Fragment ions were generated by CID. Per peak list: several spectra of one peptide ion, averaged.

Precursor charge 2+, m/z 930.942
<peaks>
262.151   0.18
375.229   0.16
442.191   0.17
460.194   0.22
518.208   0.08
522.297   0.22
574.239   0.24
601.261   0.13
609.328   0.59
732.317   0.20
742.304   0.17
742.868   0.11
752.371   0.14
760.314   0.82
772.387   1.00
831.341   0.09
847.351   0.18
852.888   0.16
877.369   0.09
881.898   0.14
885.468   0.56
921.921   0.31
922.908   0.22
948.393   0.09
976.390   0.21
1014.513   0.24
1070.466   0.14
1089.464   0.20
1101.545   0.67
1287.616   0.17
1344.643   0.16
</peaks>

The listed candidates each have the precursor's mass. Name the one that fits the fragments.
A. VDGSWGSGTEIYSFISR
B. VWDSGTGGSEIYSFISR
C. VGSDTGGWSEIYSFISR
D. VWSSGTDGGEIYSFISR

The answer is VGSDTGGWSEIYSFISR, option C.

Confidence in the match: confident
What each peak is: y6 772.387; b8 760.314; y9 1101.545; y5 609.328; y7 885.468; prec-H2O²⁺ 921.921; y8 1014.513; b7 574.239; y4 522.297; b5 460.194; b10 976.390; a8 732.317; b11 1089.464; y2 262.151; b9 847.351; b8-H2O 742.304; y10 1287.616; b5-H2O 442.191; y15²⁺ 852.888; y3 375.229; y11 1344.643; a10 948.393